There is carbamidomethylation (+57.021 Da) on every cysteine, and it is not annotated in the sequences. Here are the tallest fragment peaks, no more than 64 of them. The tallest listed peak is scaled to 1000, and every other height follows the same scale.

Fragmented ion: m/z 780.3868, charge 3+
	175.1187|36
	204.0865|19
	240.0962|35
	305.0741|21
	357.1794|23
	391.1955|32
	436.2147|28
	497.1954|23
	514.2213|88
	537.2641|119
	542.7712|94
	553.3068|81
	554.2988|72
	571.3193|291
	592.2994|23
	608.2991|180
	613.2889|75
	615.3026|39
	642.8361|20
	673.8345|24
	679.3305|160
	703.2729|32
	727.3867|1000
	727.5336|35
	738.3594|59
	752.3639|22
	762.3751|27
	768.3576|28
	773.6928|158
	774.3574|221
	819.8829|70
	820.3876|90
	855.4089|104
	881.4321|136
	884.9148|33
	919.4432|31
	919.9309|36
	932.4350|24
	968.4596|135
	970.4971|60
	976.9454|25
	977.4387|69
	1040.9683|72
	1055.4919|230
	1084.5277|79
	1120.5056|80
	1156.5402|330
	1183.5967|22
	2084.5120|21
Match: KNNTIPTSNNVTSSTTAATSSSR
Est. probability: 99%
PTMs: none; Molecular formula: C92H159N31O40; Mass error: +1.1 ppm; Intensity explained: 49%; Bond coverage: 12 of 22; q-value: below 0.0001; Order taken from the database: K1-I5, P6-N9
Fragment ions: {"y1": 175.1187, "y4": 436.2147, "PTSNN internal": 514.2213, "y5": 537.2641, "b10^2": 542.7712, "b5-H2O": 553.3068, "b5-NH3": 554.2988, "b5": 571.3193, "b11^2": 592.2994, "y6": 608.2991, "PTSNNV internal": 613.2889, "b12^2": 642.8361, "y7": 679.3305, "y8-H2O": 762.3751, "y9": 881.4321, "y18^2": 884.9148, "y10": 968.4596, "b9": 970.4971, "y11": 1055.4919, "b10": 1084.5277, "y12": 1156.5402, "b11": 1183.5967}

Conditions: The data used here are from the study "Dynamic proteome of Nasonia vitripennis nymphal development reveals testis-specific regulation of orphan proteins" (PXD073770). The origin of the sample is Nasonia vitripennis. Proteolysis: trypsin. Instrument used: Q Exactive HF.